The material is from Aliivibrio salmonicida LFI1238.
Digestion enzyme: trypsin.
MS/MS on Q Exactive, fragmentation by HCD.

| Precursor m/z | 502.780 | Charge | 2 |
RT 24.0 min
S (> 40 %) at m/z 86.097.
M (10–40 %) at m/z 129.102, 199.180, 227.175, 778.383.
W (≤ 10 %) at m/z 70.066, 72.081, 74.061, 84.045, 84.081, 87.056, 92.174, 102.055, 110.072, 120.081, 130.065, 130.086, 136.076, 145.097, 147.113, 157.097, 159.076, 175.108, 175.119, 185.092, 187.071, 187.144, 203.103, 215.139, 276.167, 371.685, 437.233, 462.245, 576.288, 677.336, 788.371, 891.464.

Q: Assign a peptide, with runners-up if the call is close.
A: ILTTNWTR
Confidence: 0.99

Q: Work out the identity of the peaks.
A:
| m/z | ion |
|---|---|
| 86.097 | L/I immonium |
| 199.180 | a2 |
| 778.383 | y6 |
| 227.175 | b2 |
| 175.119 | y1 |
| 74.061 | T immonium |
| 677.336 | y5 |
| 576.288 | y4 |
| 87.056 | N immonium |
| 462.245 | y3 |
| 187.144 | LT-28 internal |
| 175.108 | TT-28 internal |
| 215.139 | LT internal |
| 276.167 | y2 |
| 185.092 | TT-18 internal |
| 891.464 | y7 |
| 437.233 | y7-18^2 |
| 203.103 | TT internal |

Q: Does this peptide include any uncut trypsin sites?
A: No missed sites.

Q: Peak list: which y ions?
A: y1, y2, y3, y4, y5, y6 and y7.